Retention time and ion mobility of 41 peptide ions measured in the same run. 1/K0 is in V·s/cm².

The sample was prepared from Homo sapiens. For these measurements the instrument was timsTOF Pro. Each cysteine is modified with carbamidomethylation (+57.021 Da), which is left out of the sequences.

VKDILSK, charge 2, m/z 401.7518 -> 1/K0 0.761, RT 17.9 min
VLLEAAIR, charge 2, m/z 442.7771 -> 1/K0 0.807, RT 48.8 min
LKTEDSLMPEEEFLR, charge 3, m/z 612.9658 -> 1/K0 0.842, RT 64.8 min
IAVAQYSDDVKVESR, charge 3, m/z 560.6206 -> 1/K0 0.838, RT 41.9 min
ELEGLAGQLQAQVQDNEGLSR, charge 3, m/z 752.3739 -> 1/K0 0.921, RT 72.6 min
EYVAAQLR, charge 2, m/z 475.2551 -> 1/K0 0.842, RT 33.6 min
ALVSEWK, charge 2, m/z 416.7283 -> 1/K0 0.760, RT 38.2 min
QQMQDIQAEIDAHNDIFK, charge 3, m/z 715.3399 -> 1/K0 0.974, RT 65.5 min
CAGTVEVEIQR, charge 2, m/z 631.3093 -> 1/K0 0.920, RT 37.0 min
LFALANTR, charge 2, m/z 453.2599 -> 1/K0 0.813, RT 44.7 min
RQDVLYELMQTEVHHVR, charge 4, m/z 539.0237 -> 1/K0 0.813, RT 61.6 min
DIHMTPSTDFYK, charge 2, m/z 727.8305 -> 1/K0 1.009, RT 49.7 min
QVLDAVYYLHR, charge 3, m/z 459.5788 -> 1/K0 0.789, RT 56.9 min
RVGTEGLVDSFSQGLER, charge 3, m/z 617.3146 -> 1/K0 0.808, RT 60.5 min
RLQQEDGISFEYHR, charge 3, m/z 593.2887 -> 1/K0 0.867, RT 37.5 min
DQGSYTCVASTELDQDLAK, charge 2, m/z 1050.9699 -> 1/K0 1.187, RT 62.3 min
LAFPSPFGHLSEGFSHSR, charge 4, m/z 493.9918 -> 1/K0 0.819, RT 68.5 min
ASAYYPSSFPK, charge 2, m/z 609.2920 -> 1/K0 0.946, RT 45.1 min
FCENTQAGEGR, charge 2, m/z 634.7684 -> 1/K0 0.886, RT 19.3 min
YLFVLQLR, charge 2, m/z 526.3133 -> 1/K0 0.883, RT 79.6 min
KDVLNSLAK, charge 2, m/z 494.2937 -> 1/K0 0.847, RT 28.7 min
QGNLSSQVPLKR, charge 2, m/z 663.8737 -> 1/K0 0.967, RT 30.0 min
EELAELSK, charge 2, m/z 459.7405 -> 1/K0 0.807, RT 32.1 min
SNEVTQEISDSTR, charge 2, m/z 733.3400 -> 1/K0 0.975, RT 36.4 min
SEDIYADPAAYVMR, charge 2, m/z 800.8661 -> 1/K0 1.029, RT 69.3 min
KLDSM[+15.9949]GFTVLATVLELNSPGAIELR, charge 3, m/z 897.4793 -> 1/K0 0.988, RT 103.4 min
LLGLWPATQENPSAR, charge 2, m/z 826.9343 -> 1/K0 1.057, RT 70.0 min
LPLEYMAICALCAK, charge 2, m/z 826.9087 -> 1/K0 1.123, RT 86.4 min
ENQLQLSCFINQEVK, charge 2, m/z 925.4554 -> 1/K0 1.130, RT 72.5 min
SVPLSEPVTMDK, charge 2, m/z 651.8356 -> 1/K0 0.940, RT 47.5 min
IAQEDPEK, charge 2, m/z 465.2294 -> 1/K0 0.811, RT 13.8 min
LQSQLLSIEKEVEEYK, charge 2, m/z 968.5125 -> 1/K0 1.229, RT 72.3 min
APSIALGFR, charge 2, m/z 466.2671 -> 1/K0 0.818, RT 54.3 min
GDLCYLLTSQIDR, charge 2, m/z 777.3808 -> 1/K0 1.031, RT 73.2 min
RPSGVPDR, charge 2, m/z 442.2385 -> 1/K0 0.788, RT 3.8 min
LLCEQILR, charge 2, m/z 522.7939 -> 1/K0 0.861, RT 50.2 min
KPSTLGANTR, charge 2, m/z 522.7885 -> 1/K0 0.830, RT 1.7 min
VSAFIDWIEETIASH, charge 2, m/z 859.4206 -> 1/K0 1.070, RT 107.3 min
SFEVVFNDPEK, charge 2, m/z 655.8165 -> 1/K0 0.964, RT 58.1 min
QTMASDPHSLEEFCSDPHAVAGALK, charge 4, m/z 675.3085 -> 1/K0 0.941, RT 58.0 min
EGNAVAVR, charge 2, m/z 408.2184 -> 1/K0 0.758, RT 12.9 min